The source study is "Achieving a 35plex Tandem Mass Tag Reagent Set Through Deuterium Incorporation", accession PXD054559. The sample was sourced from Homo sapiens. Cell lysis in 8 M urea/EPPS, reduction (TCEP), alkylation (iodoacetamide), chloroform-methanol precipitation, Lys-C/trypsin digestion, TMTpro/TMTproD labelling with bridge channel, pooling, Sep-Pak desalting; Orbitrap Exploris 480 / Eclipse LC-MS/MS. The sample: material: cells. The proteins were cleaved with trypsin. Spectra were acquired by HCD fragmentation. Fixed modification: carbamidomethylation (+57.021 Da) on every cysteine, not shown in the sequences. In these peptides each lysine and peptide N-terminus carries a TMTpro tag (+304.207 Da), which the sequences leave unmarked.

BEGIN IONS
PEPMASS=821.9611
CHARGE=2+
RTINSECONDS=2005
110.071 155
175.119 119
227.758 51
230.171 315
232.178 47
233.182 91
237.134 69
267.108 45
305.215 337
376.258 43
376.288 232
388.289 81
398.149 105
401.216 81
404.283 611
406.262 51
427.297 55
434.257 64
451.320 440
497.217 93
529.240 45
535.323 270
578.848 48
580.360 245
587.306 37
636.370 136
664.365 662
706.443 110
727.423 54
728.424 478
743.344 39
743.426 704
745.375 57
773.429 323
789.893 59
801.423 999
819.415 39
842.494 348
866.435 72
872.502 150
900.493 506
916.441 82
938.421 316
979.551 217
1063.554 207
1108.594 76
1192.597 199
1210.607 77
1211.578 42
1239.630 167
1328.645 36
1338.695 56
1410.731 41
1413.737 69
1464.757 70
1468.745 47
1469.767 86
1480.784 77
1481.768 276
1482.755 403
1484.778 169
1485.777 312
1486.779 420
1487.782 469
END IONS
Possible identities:
  VMEHVYEK (prob. 99%)
Modified residues: only the fixed ones | Precursor mass error: +1.9 ppm | Share of listed intensity explained: 60% | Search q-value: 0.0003
Peak annotations: b4 = 801.423, y3 = 743.426, b3 = 664.365, b1 = 404.283, b5 = 900.493, y1 = 451.320, y4 = 842.494, whole tag = 305.215, a4 = 773.429, b2 = 535.323, y2 = 580.360, a1 = 376.288, y5 = 979.551, b6 = 1063.554, b7 = 1192.597, y7 = 1239.630, imm H = 110.071, a5 = 872.502, a3 = 636.370, internal MEH = 398.149, internal MEHV = 497.217, b4++ = 401.216, y6 = 1108.594, internal HV = 237.134, internal EHVY = 529.240, internal EH = 267.108